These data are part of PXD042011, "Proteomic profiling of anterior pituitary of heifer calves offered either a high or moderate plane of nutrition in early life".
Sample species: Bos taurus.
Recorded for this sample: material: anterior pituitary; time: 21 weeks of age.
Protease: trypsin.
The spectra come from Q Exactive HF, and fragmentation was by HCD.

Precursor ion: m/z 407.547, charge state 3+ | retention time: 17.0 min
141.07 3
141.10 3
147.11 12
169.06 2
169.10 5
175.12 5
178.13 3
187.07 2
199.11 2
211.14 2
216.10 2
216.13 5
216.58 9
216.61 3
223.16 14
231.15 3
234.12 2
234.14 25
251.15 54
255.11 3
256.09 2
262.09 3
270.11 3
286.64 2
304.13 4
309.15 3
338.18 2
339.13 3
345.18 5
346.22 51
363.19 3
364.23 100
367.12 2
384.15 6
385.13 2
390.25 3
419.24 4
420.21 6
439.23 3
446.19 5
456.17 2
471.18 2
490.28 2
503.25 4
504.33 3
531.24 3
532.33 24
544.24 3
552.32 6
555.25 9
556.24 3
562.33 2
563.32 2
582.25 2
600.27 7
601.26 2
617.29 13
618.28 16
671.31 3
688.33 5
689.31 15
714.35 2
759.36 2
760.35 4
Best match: HLIPAAN(-nh3)TGESK
ID confidence: 0.75
Identified fragments:
141.07 3 int AN(-nh3)-CO
141.10 3 int PA-CO
147.11 12 y(1)
169.06 2 int AN(-nh3)
169.10 5 int PA
175.12 5 ?
178.13 3 ?
187.07 2 int GE
199.11 2 ?
211.14 2 int IP
216.10 2 ?
216.13 5 y(2)-H2O
216.58 9 ?
216.61 3 ?
223.16 14 a(2)
231.15 3 b(4)^2
234.12 2 ?
234.14 25 y(2)
251.15 54 b(2)
255.11 3 ?
256.09 2 int N(-nh3)TG
262.09 3 ?
270.11 3 int AN(-nh3)T
286.64 2 ?
304.13 4 ?
309.15 3 ?
338.18 2 ?
339.13 3 ?
345.18 5 y(3)-H2O
346.22 51 b(3)-H2O
363.19 3 y(3)
364.23 100 b(3)
367.12 2 ?
384.15 6 ?
385.13 2 ?
390.25 3 ?
419.24 4 ?
420.21 6 y(4)
439.23 3 ?
446.19 5 ?
456.17 2 ?
471.18 2 ?
490.28 2 ?
503.25 4 y(5)-H2O
504.33 3 a(5)
531.24 3 ?
532.33 24 b(5)
544.24 3 ?
552.32 6 ?
555.25 9 ?
556.24 3 ?
562.33 2 ?
563.32 2 ?
582.25 2 ?
600.27 7 y(6)-H2O
601.26 2 ?
617.29 13 ?
618.28 16 y(6)
671.31 3 y(7)-H2O
688.33 5 ?
689.31 15 y(7)
714.35 2 ?
759.36 2 ?
760.35 4 y(8)